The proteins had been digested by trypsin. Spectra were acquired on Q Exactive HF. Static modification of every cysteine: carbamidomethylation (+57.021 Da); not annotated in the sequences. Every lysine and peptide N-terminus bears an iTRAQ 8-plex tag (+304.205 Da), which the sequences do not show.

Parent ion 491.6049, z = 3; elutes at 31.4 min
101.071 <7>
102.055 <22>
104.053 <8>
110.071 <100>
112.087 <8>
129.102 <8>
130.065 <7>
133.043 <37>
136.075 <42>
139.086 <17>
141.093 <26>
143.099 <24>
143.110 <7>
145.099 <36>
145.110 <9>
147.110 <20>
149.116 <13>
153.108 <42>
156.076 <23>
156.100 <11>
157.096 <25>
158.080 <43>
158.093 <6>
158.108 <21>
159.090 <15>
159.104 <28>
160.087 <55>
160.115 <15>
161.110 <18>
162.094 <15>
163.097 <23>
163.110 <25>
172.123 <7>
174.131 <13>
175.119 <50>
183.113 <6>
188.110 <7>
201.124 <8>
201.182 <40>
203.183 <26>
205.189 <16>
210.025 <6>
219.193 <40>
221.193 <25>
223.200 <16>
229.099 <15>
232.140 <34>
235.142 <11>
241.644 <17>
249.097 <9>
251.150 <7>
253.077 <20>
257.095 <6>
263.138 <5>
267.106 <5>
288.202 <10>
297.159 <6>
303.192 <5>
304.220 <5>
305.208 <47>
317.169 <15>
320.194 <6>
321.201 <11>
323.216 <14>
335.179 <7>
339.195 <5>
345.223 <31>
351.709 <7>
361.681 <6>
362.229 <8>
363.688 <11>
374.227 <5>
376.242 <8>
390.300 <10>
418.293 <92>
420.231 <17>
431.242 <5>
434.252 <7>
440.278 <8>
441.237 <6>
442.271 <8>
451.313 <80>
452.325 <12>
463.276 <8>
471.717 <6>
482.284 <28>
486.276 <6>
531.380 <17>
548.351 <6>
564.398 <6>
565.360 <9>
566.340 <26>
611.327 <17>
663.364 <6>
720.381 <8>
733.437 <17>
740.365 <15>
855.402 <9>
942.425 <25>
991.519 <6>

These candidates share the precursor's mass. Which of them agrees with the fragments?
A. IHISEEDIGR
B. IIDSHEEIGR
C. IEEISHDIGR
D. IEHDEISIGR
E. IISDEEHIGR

IISDEEHIGR, option E. Per candidate, the matched b and y ions number 4 for A, 9 for B, 4 for C, 4 for D and 14 for E.

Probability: 0.99
Ions assigned: 110.07 [H immonium], 418.29 [b1], 175.12 [y1], 232.14 [y2], 345.22 [y3], 482.28 [y4], 942.43 [y8], 102.06 [E immonium], 733.44 [b4], 241.64 [y4^2], 611.33 [y5], 531.38 [b2], 740.37 [y6], 390.30 [a1], 855.40 [y7], 112.09 [R-NH3 immonium], 297.16 [y5-H2O^2], 158.09 [y1-NH3], 471.72 [y8^2], 991.52 [b6], 361.68 [y6-H2O^2]